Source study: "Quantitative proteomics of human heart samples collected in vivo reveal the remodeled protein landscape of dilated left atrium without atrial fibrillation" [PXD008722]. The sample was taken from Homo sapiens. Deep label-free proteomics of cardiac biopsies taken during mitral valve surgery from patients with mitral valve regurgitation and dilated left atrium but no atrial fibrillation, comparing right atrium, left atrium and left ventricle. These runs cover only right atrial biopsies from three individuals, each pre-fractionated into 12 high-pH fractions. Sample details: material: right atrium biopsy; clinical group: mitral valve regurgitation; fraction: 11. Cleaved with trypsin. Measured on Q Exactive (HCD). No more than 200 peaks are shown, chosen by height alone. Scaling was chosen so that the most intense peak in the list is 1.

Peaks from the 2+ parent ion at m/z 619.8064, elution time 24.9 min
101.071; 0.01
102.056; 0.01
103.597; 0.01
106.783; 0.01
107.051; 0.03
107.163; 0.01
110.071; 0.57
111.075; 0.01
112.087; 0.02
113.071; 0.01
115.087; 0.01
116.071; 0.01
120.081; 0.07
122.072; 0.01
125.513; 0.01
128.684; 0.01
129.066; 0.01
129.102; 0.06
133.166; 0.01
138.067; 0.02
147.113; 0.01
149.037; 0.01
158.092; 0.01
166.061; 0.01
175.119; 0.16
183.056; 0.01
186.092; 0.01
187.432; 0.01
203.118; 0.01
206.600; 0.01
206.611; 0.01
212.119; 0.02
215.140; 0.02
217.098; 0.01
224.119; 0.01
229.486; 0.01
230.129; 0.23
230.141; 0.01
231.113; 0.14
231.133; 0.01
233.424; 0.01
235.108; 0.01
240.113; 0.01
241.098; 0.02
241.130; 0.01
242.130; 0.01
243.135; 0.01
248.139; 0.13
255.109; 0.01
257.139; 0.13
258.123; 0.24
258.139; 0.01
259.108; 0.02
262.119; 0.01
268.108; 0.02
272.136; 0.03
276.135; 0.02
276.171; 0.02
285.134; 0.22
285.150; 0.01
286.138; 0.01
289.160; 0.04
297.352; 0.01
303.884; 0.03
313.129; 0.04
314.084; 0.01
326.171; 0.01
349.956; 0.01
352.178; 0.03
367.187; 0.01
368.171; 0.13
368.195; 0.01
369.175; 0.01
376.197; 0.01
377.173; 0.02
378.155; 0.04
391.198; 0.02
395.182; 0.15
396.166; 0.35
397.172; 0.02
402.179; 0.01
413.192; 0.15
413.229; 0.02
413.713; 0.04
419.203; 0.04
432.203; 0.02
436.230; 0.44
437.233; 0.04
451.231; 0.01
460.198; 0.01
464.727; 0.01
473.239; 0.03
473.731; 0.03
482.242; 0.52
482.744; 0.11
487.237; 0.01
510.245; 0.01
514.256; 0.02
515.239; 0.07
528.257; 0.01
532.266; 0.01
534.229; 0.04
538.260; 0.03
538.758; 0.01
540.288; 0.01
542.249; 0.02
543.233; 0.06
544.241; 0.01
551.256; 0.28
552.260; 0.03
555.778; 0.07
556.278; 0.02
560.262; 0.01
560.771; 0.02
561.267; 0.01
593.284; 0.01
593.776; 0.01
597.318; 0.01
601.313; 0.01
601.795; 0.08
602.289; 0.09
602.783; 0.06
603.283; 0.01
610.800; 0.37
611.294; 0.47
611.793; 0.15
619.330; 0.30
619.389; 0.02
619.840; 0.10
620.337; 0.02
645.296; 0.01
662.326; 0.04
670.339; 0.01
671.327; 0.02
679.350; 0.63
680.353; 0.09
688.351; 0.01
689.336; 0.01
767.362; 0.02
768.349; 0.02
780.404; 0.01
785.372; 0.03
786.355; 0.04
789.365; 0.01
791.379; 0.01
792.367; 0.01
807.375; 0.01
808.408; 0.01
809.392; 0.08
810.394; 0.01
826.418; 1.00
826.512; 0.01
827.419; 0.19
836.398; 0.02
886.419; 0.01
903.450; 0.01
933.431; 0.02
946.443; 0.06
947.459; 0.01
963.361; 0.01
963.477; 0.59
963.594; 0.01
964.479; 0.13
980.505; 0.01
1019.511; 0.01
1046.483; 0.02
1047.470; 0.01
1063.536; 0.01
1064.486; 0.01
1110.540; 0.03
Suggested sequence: QFHFKDFNR, 99%
Elemental formula: C58H79N17O14 | Calculated mass: 1237.5992 Da | Share of listed intensity explained: 79% | Cleavages seen: 8 of 8 | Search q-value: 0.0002 | Protein match: Pterin-4-alpha-carbinolamine dehydratase (PCBD1, P61457) | Location: 37-45 | Neutral mass: 1237.598 Da
Explained peaks:
y6 826.418
y5 679.350
y7 963.477
imm H 110.071
y7++ 482.242
precursor-NH3++ 611.294
y3 436.230
precursor-H2O++ 610.800
b3-NH3 396.166
y4 551.256
b2-H2O 258.123
int FH 285.134
y6 iso1 827.419
y1 175.119
precursor-NH3++ iso1 611.793
b3 413.192
b3-H2O 395.182
y7 iso1 964.479
int FH-CO 257.139
a2 248.139
y7++ iso1 482.744
y5 iso1 680.353
y6-NH3 809.392
imm F 120.081
y8++ 555.778
b4-NH3 543.233
y7-NH3 946.443
b6-NH3 786.355
y3 iso1 437.233
y5-NH3 662.326
y3-NH3 419.203
y4-NH3 534.229
y6++ 413.713
y2 289.160
y2-NH3 272.136
y4 iso1 552.260
y7-NH3++ 473.731
y7-H2O++ 473.239
y8 1110.540
b6-H2O 785.372
b4-H2O 542.249
b2-NH3 259.108
int FHF 432.203
b5-NH3 671.327
y8++ iso1 556.278
b2 276.135
int FKD 391.198
b8-H2O 1046.483
b3-NH3 iso1 397.172
int HFK 413.229
int FK 276.171
imm R-NH3 112.087
b7-NH3 933.431
a1 101.071
int HFKD 528.257
y6-H2O 808.408
y1-NH3 158.092
y6-NH3 iso1 810.394
b8 1064.486
b8-NH3 1047.470
int FH iso1 286.138
a4 532.266
b5-H2O 670.339
imm H iso1 111.075
int FN 262.119
b5 688.351
b4 560.262
b4-NH3 iso1 544.241